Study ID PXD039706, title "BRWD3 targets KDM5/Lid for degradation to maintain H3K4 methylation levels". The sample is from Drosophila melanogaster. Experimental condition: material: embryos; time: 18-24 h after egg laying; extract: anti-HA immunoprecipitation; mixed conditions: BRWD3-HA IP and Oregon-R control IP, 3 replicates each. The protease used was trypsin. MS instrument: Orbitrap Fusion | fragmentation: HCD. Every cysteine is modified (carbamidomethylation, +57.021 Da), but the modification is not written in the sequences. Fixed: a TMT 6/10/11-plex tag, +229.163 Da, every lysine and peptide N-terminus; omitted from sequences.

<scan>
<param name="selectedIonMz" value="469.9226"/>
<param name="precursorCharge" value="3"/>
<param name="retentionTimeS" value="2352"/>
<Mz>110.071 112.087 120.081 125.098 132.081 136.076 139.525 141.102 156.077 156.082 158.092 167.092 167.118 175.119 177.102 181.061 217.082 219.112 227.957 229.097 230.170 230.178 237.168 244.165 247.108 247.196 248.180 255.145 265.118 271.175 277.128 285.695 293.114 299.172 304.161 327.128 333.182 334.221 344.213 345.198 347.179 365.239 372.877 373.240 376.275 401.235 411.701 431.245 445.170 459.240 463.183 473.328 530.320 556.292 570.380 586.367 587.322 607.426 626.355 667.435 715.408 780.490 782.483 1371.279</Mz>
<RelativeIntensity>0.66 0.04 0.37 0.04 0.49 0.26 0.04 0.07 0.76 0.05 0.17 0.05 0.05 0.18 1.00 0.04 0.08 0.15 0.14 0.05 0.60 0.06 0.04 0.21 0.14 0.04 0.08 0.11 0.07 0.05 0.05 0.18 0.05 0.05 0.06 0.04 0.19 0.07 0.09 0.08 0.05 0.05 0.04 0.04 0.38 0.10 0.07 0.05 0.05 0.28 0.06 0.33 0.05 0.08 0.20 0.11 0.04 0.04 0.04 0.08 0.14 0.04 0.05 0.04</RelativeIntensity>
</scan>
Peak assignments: [(175.119, "y1 +R"), (586.367, "y5"), (715.408, "y6 +E"), (345.198, "b1 +D"), (459.240, "b2 +N"), (556.292, "b3 +P"), (347.179, "b4++ +H"), (411.701, "b5++ +E"), (158.092, "y1-NH3"), (271.175, "y2-NH3"), (431.245, "a2"), (299.172, "internal-IGQ"), (110.071, "H immonium"), (112.087, "R-NH3 immonium"), (230.170, "cleaved tag")]
Peptide call: DNPHEIGQIR, probability 0.99
Chemical formula: C57[13C]4H99N18[15N]O19 | Mass error: -0.7 ppm | Share of listed intensity explained: 28% | Backbone bonds with an ion: 6 of 9 | From protein: Phosphoinositide 3-kinase (Pi3K68D, Q9VTN5) | Residues: 1745-1754 | Order not fixed by the main ion series: I6-I9